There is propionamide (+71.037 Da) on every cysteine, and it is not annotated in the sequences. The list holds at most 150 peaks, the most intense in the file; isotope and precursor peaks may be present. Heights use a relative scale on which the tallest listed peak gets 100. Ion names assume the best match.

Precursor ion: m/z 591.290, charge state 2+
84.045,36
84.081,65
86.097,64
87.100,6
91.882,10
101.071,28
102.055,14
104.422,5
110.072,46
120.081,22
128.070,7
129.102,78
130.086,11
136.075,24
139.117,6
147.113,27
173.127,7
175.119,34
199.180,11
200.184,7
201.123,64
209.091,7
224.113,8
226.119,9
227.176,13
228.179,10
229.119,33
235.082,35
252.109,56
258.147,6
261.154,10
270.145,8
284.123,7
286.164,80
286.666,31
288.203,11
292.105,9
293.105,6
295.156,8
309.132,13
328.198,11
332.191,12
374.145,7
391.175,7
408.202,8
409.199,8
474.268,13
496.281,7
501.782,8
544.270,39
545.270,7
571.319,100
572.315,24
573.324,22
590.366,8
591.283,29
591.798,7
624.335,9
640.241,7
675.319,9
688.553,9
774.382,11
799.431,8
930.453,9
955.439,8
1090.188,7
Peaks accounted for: 84.081 -> K-NH3 immonium, 110.072 -> H immonium, 129.102 -> y1-H2O, 130.086 -> y1-NH3, 147.113 -> y1, 224.113 -> a2, 235.082 -> b2-NH3, 252.109 -> b2, 261.154 -> y2, 284.123 -> internal-PDA, 292.105 -> b3-NH3, 309.132 -> b3, 332.191 -> y3, 391.175 -> b4-NH3, 408.202 -> b4, 544.270 -> y5, 545.270 -> y5 iso1, 675.319 -> y6, 774.382 -> y7, 930.453 -> y9
Likeliest peptide: NHGVVMPDANK, secure
Elemental formula: C49H80N16O16S | Calculated monoisotopic mass: 1180.5659 Da | Share of listed intensity explained: 35% | Backbone bonds with an ion: 8 of 10 | Protein's organism: Homo sapiens | Precursor neutral mass: 1180.565 Da

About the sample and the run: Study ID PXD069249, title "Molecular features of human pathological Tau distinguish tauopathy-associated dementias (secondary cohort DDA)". Sample species: Homo sapiens. Experimental condition: material: brain tissue, Brodmann area 39; extract: sarkosyl-insoluble fraction; clinical group: progressive supranuclear palsy. Protease used: trypsin. Tandem mass spectra were obtained on Q Exactive HF by means of HCD fragmentation.